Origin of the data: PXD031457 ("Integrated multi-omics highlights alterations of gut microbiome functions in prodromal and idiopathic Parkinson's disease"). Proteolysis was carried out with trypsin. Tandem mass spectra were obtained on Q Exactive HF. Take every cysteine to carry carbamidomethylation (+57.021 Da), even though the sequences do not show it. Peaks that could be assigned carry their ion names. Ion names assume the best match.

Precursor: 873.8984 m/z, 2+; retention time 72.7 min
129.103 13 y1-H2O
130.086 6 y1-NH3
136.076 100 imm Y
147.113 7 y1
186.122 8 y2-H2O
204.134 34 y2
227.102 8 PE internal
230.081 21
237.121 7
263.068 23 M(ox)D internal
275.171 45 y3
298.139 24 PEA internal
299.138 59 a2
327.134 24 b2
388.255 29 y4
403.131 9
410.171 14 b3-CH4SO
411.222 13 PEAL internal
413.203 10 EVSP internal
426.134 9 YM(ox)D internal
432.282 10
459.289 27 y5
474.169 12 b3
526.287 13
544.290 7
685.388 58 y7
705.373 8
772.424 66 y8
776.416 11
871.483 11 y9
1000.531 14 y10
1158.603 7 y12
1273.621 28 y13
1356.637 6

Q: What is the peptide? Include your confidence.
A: YYM(ox)DGTEVSPEALAGK (prob. 0.99)

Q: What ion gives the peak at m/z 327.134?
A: The ion b2 gives the peak at m/z 327.134; it corresponds to the first 2 residues (YY), charge 1+.

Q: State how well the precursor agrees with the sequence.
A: Calc. m/z 873.8982, error +0.2 ppm.

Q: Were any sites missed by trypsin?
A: No missed sites.